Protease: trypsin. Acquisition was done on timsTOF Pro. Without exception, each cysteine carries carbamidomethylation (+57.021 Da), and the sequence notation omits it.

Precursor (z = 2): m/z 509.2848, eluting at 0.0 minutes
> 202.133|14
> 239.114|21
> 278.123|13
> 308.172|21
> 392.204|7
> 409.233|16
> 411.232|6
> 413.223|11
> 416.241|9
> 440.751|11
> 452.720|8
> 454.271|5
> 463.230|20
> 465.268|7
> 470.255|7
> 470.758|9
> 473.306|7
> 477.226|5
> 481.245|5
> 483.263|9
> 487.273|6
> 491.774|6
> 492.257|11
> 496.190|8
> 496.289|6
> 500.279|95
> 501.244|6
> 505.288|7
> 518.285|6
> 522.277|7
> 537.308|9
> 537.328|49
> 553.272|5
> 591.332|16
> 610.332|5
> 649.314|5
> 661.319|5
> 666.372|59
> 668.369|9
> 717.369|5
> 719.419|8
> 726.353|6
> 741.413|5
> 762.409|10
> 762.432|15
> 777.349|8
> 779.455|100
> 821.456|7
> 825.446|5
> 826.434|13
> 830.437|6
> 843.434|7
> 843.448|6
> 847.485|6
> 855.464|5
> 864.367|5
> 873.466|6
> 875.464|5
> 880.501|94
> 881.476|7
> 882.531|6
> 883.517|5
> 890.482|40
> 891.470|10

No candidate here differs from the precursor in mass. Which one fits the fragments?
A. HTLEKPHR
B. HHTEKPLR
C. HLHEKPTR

The answer is A.

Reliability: high
Peaks accounted for:
- 779.455: y6
- 500.279: precursor-H2O++
- 880.501: y7
- 666.372: y5
- 537.328: y4
- 239.114: b2
- 463.230: b4-H2O
- 591.332: b5-H2O
- 409.233: y3
- 762.432: y6-NH3
- 826.434: b7-NH3
- 440.751: y7++
- 413.223: b7-H2O++
- 492.257: internal-EKPH
- 392.204: y3-NH3
- 843.448: b7
- 825.446: b7-H2O
- 481.245: b4